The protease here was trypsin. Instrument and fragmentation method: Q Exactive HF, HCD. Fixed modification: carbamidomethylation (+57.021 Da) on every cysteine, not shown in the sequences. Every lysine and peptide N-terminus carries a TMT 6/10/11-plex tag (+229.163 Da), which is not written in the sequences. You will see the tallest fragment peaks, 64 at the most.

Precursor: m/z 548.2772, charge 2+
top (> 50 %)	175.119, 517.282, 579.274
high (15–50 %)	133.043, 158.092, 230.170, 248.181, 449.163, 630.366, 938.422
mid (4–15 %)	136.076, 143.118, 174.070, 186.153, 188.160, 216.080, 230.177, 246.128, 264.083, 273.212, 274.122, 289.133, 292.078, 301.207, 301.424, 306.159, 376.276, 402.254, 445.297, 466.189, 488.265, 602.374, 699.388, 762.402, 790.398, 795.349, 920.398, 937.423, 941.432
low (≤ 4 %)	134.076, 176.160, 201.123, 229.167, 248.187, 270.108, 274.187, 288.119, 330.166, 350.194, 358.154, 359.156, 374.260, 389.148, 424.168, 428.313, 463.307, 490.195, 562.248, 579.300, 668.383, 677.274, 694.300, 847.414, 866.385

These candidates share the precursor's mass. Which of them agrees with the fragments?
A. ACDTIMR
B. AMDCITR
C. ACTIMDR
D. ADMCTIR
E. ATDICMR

Option E, ATDICMR. Per candidate, the matched b and y ions number 5 for A, 3 for B, 3 for C, 3 for D and 11 for E.

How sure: 99%
Peak labels:
- 175.119: y1
- 306.159: y2
- 466.189: y3
- 579.274: y4
- 694.300: y5
- 795.349: y6
- 301.207: b1
- 402.254: b2
- 517.282: b3
- 630.366: b4
- 790.398: b5
- 158.092: y1-NH3
- 289.133: y2-NH3
- 449.163: y3-NH3
- 562.248: y4-NH3
- 677.274: y5-NH3
- 273.212: a1
- 374.260: a2
- 602.374: a4
- 762.402: a5
- 246.128: IC-CO internal
- 264.083: CM-CO internal
- 274.122: IC internal
- 292.078: CM internal
- 330.166: TDI internal
- 389.148: DIC internal
- 490.195: TDIC internal
- 133.043: imm(C(cam))
- 230.170: intact tag